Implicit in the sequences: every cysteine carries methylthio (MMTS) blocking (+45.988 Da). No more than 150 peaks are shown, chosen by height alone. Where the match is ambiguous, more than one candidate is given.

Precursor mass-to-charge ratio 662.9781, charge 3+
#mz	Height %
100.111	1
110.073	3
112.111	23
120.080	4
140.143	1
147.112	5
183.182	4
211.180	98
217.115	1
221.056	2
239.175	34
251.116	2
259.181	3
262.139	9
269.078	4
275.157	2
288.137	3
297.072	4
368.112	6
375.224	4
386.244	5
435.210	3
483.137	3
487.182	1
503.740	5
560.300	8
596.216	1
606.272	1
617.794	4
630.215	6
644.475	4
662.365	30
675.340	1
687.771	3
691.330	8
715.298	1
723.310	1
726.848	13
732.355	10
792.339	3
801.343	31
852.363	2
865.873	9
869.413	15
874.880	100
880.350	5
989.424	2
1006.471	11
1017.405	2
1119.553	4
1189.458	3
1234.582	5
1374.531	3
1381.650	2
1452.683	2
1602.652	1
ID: [Delta:H(2)C(2)]-VIFCAFDIHHGDGQLDK (confidence 80%)
Observed mass: 1985.912 Da
Ions assigned:
874.880: y(15)^2+
211.180: a(2)
239.175: b(2)
801.343: y(14)^2+
869.413: y(8)
726.848: y(13)^2+
1006.471: y(9)
732.355: y(7)
865.873: y(15)-H2O^2+
262.139: y(2)
560.300: y(5)
691.330: y(12)^2+
368.112: int(FCA)
503.740: y(9)^2+
147.112: y(1)
386.244: b(3)
1234.582: y(11)
375.224: y(3)
120.080: F immonium
269.078: int(FC-CO)
617.794: y(11)^2+
297.072: int(FC)
1119.553: y(10)
483.137: int(CAFD)
792.339: y(14)-H2O^2+
110.073: H immonium
435.210: y(8)^2+
1381.650: y(12)
1452.683: y(13)
606.272: b(5)

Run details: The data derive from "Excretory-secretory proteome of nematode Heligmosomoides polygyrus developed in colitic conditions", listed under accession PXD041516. The sample material stems from Heligmosomoides polygyrus bakeri. Sample details: material: excretory-secretory products; time: L4 stage (6 days post infection). Digestion: trypsin. Measured on LTQ Orbitrap Elite.